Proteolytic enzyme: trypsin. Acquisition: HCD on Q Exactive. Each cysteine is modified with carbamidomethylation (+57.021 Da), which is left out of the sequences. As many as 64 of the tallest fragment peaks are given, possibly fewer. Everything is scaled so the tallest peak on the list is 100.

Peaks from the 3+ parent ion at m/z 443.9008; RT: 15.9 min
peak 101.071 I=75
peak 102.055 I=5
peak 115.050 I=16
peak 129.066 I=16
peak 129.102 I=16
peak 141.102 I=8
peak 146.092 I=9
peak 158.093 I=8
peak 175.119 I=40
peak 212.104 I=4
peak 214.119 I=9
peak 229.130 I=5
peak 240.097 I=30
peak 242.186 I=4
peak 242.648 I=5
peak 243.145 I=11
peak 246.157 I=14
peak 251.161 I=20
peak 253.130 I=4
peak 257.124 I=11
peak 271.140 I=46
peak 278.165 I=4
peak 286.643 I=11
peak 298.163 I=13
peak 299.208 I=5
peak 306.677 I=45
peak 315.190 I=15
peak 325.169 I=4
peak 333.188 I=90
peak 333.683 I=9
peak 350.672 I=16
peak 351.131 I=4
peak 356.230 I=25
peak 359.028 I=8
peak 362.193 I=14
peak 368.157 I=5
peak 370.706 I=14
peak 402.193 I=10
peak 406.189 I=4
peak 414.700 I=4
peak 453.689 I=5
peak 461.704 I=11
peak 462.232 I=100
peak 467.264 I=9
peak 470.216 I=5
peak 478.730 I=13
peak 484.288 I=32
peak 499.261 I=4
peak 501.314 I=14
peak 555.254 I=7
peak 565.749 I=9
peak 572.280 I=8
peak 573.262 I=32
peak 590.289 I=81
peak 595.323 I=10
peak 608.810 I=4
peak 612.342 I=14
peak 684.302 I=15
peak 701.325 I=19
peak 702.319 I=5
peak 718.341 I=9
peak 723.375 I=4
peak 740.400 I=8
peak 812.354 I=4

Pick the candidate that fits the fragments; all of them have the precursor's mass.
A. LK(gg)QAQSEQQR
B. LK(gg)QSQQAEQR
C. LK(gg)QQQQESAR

C

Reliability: 99%
Explained peaks: y1 = 175.119, y2 = 246.157, y3 = 333.188, y4 = 462.232, y5 = 590.289, y6 = 718.341, y9++ = 608.810, b2 = 356.230, b3 = 484.288, b3++ = 242.648, b4 = 612.342, b4++ = 306.677, b5 = 740.400, b5++ = 370.706, b7++ = 499.261, y1-NH3 = 158.093, y2-NH3 = 229.130, y5-H2O = 572.280, y5-NH3 = 573.262, y5-H2O++ = 286.643, y6-NH3 = 701.325, y6-H2O++ = 350.672, y7-H2O++ = 414.700, y8-H2O++ = 478.730, b3-NH3 = 467.264, b4-NH3 = 595.323, b4-NH3++ = 298.163, b5-NH3 = 723.375, b5-NH3++ = 362.193, int(QQ) = 257.124, immonium Q = 101.071, immonium E = 102.055